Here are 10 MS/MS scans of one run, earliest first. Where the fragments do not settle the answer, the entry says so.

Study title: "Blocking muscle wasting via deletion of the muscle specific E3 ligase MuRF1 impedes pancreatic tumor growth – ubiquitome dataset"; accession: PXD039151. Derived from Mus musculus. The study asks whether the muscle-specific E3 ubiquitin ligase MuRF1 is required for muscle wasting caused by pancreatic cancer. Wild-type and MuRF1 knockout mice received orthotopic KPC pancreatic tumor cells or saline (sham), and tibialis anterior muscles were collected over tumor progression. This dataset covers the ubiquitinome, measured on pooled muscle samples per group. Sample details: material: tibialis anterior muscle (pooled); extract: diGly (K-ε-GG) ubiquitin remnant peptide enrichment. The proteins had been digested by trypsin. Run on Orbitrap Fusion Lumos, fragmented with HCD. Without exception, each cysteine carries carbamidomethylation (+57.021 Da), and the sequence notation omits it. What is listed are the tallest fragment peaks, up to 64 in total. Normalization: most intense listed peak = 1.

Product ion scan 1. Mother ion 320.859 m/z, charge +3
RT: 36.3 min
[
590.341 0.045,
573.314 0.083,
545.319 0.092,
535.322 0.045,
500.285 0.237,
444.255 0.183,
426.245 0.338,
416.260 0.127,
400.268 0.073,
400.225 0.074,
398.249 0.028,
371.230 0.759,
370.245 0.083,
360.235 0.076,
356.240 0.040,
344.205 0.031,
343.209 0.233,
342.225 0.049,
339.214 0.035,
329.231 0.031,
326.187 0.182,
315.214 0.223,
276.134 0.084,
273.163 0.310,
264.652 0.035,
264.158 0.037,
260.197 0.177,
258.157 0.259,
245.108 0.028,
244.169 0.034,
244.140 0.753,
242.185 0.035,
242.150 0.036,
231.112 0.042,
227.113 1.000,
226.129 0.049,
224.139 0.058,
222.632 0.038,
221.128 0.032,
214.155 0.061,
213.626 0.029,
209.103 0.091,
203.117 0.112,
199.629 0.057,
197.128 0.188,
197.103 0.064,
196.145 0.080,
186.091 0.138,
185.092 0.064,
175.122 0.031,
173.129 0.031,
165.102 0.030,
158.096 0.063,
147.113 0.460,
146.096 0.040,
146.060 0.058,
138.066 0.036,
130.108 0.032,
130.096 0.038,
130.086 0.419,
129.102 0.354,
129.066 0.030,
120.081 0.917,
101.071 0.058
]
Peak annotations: no assignments
Peptide matches: no peptide assigned
Observed mass: 959.555 Da

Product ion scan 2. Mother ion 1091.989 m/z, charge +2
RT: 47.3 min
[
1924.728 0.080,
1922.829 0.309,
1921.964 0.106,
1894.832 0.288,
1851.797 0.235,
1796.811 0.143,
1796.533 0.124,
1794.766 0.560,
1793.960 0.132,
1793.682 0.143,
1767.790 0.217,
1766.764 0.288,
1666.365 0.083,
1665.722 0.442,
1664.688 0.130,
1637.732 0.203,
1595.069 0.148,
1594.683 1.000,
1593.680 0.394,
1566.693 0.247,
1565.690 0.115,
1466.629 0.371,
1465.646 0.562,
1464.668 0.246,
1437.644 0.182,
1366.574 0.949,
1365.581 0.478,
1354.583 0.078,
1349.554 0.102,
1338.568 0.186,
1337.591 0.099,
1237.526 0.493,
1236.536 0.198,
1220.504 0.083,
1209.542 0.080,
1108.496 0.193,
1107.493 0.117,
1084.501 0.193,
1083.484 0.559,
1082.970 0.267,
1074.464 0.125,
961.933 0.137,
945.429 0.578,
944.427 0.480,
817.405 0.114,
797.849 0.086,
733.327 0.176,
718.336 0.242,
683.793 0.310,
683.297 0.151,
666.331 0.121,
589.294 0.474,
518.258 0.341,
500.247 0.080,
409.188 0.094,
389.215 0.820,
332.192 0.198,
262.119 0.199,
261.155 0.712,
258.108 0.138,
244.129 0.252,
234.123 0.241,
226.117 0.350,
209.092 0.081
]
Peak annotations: no assignments
Peptide matches: none found
Observed mass: 2181.963 Da

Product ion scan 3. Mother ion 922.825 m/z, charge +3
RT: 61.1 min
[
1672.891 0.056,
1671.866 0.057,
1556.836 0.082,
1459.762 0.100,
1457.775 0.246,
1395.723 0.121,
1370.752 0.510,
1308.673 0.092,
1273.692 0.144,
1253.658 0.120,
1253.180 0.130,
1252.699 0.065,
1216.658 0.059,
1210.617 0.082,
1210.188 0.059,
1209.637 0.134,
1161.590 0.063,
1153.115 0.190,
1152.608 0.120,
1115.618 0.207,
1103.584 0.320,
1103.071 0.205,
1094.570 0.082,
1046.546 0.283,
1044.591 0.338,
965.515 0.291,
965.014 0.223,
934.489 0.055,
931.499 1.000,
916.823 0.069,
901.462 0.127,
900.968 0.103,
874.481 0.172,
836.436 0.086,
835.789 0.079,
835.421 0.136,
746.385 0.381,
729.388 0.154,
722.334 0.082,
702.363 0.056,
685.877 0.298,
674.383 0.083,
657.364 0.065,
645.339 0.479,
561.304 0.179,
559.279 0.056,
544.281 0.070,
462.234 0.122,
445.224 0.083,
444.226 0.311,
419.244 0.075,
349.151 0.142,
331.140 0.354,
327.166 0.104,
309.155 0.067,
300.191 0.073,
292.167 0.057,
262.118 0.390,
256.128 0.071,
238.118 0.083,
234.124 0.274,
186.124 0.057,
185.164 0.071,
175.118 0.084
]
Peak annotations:
mz,ion
931.499,y8
1370.752,y13
645.339,y5
262.118,b2
746.385,y6
331.140,b3-H2O
1044.591,y9
444.226,b4-H2O
685.877,y13(2+)
965.515,y18(2+) M+1
1046.546,y19(2+)
234.124,a2
1457.775,y14
965.014,y18(2+)
1115.618,y10
1103.071,y20(2+)
1153.115,y21(2+) M+1
561.304,b5
874.481,y7
729.388,y14(2+)
1273.692,y12
349.151,b3
1209.637,b10
901.462,y17(2+) M+1
462.234,b4
1395.723,b12
1152.608,y21(2+)
327.166,internal PGTA
900.968,y17(2+)
1308.673,b11
836.436,y16(2+)
175.118,y1
238.118,internal PGT-H2O
674.383,b6
1556.836,y15
1094.570,b9
419.244,y3
300.191,internal SLV
256.128,internal PGT
544.281,b5-NH3
916.823,parent-NH3(3+)
1252.699,y23(2+)
657.364,b6-NH3
1216.658,y11
292.167,internal YK
1671.866,y16
186.124,internal GK
Peptide matches:
1) NFSLVLYKEDVSPGTAIGKTPEMLR as its M+1 isotope 0.99
Share of listed intensity explained: 85%
Bond coverage: 21 of 24
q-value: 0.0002
Observed mass: 2765.453 Da (M+1 peak)

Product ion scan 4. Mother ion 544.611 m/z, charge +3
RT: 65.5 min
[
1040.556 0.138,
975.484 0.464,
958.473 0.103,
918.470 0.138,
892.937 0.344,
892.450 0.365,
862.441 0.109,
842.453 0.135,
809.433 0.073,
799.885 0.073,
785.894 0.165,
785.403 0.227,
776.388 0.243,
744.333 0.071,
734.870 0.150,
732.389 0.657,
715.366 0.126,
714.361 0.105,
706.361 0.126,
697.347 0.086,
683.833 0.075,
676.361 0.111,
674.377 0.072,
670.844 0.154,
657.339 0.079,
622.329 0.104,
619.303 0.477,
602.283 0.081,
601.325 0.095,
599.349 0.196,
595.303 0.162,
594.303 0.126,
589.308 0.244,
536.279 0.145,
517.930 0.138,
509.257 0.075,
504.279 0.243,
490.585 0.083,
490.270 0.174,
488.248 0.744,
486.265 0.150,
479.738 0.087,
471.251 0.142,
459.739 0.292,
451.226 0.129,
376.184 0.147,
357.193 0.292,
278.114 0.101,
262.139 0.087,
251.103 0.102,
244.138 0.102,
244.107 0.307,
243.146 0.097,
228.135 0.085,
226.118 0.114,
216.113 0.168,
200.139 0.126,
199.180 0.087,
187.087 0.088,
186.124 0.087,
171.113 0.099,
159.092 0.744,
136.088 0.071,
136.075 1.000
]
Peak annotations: no assignments
Peptide matches: not identified
Observed mass: 1630.811 Da

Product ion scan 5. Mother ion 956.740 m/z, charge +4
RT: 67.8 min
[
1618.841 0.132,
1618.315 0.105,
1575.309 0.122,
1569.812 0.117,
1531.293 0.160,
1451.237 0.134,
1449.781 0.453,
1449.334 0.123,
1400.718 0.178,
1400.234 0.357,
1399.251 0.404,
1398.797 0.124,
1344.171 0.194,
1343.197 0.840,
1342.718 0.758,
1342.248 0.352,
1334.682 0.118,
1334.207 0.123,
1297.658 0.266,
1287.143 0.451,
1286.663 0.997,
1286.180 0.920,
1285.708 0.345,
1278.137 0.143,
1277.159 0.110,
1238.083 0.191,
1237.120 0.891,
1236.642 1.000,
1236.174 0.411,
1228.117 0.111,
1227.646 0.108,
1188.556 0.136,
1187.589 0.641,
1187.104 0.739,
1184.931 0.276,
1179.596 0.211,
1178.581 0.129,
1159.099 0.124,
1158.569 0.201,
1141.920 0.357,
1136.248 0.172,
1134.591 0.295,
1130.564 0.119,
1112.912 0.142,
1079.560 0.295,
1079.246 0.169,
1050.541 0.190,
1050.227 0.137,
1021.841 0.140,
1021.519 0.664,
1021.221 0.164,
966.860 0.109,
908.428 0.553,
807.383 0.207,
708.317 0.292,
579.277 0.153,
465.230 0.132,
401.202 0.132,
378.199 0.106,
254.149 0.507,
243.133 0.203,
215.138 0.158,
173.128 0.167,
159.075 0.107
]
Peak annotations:
mz,ion
1236.642,y23(2+)
1286.180,y24(2+)
1342.718,y25(2+)
1187.104,y22(2+)
1021.519,y10
908.428,y9
254.149,b3-H2O
1449.781,y27(2+)
1399.251,y26(2+)
1141.920,y32(3+)
1134.591,y11
708.317,y7
1184.931,y33(3+)
1297.658,y12
807.383,y8
243.133,internal IE
1158.569,y21(2+)
1531.293,y28(2+)
215.138,internal TL
579.277,y6
1112.912,y31(3+)
1050.227,y29(3+)
465.230,y5
401.202,b4
1178.581,b33(3+)
1334.207,y25-NH3(2+)
1334.682,b13-H2O
1569.812,y15
1228.117,y23-NH3(2+)
1277.159,y24-H2O(2+)
966.860,y27(3+)
159.075,b2
378.199,y4
1618.315,y30(2+)
Peptide matches:
1) ASIESTSSYTLLVVGN(deam)VNRFDSGKYILTVENSSGSK 0.55
2) ASIESTSSYTLLVVGNVN(deam)RFDSGKYILTVENSSGSK 0.35
Observed mass: 3822.931 Da

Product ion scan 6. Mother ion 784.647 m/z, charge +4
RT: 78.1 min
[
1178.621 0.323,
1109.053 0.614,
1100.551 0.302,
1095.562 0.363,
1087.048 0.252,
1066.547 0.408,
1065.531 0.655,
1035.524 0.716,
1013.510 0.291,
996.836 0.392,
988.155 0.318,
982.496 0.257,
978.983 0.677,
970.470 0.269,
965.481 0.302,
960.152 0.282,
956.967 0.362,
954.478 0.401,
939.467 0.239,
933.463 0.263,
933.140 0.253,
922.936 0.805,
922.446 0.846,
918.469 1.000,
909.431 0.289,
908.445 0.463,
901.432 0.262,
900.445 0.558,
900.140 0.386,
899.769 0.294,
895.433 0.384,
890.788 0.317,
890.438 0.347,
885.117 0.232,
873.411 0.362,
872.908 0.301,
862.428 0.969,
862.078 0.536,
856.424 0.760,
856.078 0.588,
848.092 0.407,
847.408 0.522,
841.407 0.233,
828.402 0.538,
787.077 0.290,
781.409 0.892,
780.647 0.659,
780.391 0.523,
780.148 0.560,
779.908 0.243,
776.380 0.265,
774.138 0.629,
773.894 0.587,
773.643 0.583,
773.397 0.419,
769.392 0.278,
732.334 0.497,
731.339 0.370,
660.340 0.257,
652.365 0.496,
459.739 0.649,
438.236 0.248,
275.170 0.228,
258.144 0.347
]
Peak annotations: no assignments
Peptide matches: no reliable match
Observed mass: 3134.559 Da

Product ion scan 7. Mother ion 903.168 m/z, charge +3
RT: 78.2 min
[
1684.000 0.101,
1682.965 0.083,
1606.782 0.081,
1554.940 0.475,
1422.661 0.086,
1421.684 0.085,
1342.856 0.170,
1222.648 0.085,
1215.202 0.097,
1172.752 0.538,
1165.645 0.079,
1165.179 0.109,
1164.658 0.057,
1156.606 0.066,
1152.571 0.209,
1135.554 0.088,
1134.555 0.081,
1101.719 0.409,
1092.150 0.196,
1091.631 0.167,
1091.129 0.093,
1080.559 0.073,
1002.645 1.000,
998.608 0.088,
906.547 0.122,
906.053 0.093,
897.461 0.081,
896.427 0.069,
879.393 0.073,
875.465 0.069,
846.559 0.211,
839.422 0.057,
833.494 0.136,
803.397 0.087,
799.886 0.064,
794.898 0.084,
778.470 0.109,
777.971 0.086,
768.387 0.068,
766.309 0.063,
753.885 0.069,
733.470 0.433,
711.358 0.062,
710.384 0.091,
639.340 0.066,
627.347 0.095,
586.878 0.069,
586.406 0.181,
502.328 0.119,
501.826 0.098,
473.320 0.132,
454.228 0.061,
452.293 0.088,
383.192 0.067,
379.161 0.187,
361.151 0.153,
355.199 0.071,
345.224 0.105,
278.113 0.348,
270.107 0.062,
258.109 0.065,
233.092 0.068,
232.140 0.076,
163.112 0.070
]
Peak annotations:
mz,ion
1002.645,y9
1172.752,y11
1554.940,y15
733.470,y6
1101.719,y10
278.113,b2
846.559,y7
1152.571,b10
379.161,b3
586.406,y5
1342.856,y13
1091.631,y21(2+) M+1
361.151,b3-H2O
833.494,y16-NH3(2+)
473.320,y4
502.328,y9(2+) M+1
778.470,y15(2+) M+1
345.224,y3
501.826,y9(2+)
1215.202,y23(2+)
906.053,y17(2+)
1091.129,y21(2+)
452.293,y8(2+)
1135.554,b10-NH3
803.397,b15(2+)
777.971,y15(2+)
1421.684,b13
1134.555,b10-H2O
232.140,y2
879.393,b8-NH3
586.878,y11(2+)
383.192,internal PDGI
258.109,internal GEA
766.309,b7-NH3
270.107,internal PDG
454.228,internal PDGIA
Peptide matches:
1) YNTFGEALKQPDGIAVVGIFLKIGR as its M+1 isotope 0.80
2) YNTFGEALKQ(deam)PDGIAVVGIFLKIGR 0.10
Observed mass: 2706.482 Da (M+1 peak)

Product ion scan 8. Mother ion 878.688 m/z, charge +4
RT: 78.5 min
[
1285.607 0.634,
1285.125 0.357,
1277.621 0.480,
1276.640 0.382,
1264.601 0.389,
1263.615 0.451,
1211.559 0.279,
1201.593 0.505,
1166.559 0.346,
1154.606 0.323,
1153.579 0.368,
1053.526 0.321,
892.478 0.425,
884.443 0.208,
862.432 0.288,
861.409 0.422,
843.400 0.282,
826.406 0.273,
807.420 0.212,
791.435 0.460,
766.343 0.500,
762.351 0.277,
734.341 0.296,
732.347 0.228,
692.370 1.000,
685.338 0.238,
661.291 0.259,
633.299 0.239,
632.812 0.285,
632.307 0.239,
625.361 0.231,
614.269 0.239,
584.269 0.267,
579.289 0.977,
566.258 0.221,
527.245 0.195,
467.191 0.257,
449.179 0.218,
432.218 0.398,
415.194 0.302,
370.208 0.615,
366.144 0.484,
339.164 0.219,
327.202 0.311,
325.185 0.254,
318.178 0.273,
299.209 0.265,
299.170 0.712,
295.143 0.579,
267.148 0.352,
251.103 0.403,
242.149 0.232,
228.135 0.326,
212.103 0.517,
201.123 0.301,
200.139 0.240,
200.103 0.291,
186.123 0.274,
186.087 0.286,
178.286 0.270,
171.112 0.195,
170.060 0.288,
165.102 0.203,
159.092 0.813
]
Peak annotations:
mz,ion
692.370,y6
579.289,y5
159.092,immonium W
299.170,b3
1285.607,y22(2+)
370.208,b4
791.435,y7
1263.615,y11
892.478,y8
432.218,y4
1166.559,y10
228.135,internal AVG
1154.606,b12
327.202,internal LVN
415.194,y4-NH3
632.812,y11(2+) M+1
186.123,y2-H2O
318.178,y3
632.307,y11(2+)
625.361,b7
171.112,b2
Peptide matches:
1) GLQAVGVGIFPN(deam)LGLVNHDCWPNCTVIFNNGK 0.60
2) GLQAVGVGIFPNLGLVN(deam)HDCWPNCTVIFNNGK 0.25
Observed mass: 3510.723 Da

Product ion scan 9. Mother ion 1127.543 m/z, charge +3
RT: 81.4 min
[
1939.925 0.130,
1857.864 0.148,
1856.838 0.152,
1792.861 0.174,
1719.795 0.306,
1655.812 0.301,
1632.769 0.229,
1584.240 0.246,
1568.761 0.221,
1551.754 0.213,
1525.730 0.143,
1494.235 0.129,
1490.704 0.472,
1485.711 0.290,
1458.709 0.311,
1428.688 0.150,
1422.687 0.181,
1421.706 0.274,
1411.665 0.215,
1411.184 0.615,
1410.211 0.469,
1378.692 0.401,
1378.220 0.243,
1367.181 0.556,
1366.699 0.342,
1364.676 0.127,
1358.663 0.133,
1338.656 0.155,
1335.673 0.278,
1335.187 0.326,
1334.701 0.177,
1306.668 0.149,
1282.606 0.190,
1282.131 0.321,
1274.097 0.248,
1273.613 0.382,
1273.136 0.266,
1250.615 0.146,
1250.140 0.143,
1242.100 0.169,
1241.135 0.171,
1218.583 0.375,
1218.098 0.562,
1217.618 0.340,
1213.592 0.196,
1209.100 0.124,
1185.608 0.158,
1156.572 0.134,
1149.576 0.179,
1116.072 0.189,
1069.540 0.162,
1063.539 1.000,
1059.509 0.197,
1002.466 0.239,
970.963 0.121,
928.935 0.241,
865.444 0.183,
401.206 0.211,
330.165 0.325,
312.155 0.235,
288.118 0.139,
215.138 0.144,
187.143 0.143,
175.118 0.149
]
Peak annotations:
mz,ion
1410.211,y27(2+)
1366.699,y26(2+)
1217.618,y23(2+)
330.165,b3
1719.795,y17
1655.812,y17-CH4SO
1485.711,y15
1421.706,y15-CH4SO
1273.136,y24-NH3(2+)
928.935,y18(2+)
1002.466,y19(2+)
312.155,b3-H2O
1632.769,y16
1411.665,y14-NH3
401.206,b4
1213.592,y11
865.444,y7
1792.861,y18-CH4SO
1069.540,y9
1856.838,y18
1428.688,y14
175.118,y1
215.138,b2
1525.730,y29(2+)
187.143,a2
288.118,internal TDA
1156.572,y10
1358.663,b13-H2O
1939.925,y19-CH4SO
1364.676,y14-CH4SO
1209.100,y23-NH3(2+)
Peptide matches:
1) LTDACSGLQGFLIFHSFGGGTGSGFTSLLM(ox)ER as its M+1 isotope 0.95
Share of listed intensity explained: 42%
Bond coverage: 17 of 31
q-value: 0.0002
Observed mass: 3379.607 Da (M+1 peak)

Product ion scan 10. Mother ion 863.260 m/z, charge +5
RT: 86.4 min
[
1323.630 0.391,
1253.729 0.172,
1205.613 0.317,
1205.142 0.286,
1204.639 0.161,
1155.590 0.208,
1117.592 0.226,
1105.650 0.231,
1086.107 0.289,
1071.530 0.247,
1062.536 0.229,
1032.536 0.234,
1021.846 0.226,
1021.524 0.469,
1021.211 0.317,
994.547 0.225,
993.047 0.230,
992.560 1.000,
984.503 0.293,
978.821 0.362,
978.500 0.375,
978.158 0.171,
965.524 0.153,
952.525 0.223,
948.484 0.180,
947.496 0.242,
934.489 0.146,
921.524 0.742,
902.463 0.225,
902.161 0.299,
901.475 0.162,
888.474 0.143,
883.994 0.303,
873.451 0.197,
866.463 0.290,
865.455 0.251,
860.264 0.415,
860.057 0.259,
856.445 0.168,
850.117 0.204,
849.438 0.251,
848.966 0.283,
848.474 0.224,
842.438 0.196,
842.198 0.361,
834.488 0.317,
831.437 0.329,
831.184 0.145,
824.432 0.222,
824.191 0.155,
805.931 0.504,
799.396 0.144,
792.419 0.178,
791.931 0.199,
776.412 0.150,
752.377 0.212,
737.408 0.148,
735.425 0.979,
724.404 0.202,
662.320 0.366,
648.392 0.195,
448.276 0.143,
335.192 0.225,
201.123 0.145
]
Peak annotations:
mz,ion
992.560,y10
735.425,y7
921.524,y9
805.931,b14(2+)
978.500,b27(3+) M+1
834.488,y8
883.994,y17(2+)
1086.107,y21(2+)
1205.142,b22(2+)
849.438,b23(3+)
865.455,b7
1071.530,b19(2+)
947.496,b17(2+)
1105.650,y11
993.047,y19-H2O(2+)
1062.536,b19-H2O(2+)
335.192,y3
848.474,y16(2+)
952.525,y18(2+)
752.377,b6
1155.590,b21(2+)
724.404,y21(3+)
648.392,y6
978.158,b27(3+)
901.475,y26(3+)
737.408,b13(2+)
201.123,internal LS
448.276,y4
Peptide matches:
1) (fo)-LLSHCLLVTLASHHPADFTPAVHASLDKFLASVSTVLTSK 0.15
2) (fo)-LLSHCLLVTLASHHPADFTPAVHASLDKFIASVSTVLTSK 0.15
Observed mass: 4311.264 Da